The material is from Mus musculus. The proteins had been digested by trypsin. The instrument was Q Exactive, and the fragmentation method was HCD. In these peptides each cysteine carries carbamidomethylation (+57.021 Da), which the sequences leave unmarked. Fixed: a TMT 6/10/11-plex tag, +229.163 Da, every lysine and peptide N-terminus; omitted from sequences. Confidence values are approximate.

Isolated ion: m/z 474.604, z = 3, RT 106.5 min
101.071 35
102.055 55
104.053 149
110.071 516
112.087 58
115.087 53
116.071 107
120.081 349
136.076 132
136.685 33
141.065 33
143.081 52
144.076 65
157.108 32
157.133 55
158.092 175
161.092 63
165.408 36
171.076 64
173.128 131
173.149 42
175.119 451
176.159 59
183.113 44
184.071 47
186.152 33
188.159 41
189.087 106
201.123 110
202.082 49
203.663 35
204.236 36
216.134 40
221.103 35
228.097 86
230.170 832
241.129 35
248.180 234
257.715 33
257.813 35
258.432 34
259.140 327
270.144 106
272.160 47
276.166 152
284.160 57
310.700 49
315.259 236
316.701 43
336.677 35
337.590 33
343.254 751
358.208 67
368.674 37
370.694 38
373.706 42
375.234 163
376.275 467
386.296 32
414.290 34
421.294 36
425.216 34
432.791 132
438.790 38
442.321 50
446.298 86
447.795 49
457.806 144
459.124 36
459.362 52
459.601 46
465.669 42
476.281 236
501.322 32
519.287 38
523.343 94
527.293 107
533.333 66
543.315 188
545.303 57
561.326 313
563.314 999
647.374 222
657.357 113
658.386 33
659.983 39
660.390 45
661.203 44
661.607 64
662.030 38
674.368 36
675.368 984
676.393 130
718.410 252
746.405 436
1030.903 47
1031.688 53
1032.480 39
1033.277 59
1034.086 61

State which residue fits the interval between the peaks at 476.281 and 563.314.
Delta = 87.033; match: serine (S) (residue mass 87.032).

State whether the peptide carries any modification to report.
Negative.

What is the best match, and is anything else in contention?
LMSNALSTVTR
Reliability: 99%

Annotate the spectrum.
M immonium = 104.053 | R-NH3 immonium = 112.087 | y1-H2O = 157.108 | y1-NH3 = 158.092 | ST-CO internal = 161.092 | ST-H2O internal = 171.076 | LS-CO internal = 173.128 | y1 = 175.119 | LS-H2O internal = 183.113 | SN-H2O internal = 184.071 | ST internal = 189.087 | LS internal = 201.123 | SN internal = 202.082 | cleaved tag = 230.170 | y2-NH3 = 259.140 | ALS internal = 272.160 | y2 = 276.166 | a1 = 315.259 | b1 = 343.254 | y3-NH3 = 358.208 | y3 = 375.234 | a2 = 446.298 | y4 = 476.281 | a3 = 533.333 | b3-H2O = 543.315 | y5-H2O = 545.303 | b3 = 561.326 | y5 = 563.314 | a4 = 647.374 | b4-H2O = 657.357 | y6-H2O = 658.386 | b4 = 675.368 | y6 = 676.393 | a5 = 718.410 | b5 = 746.405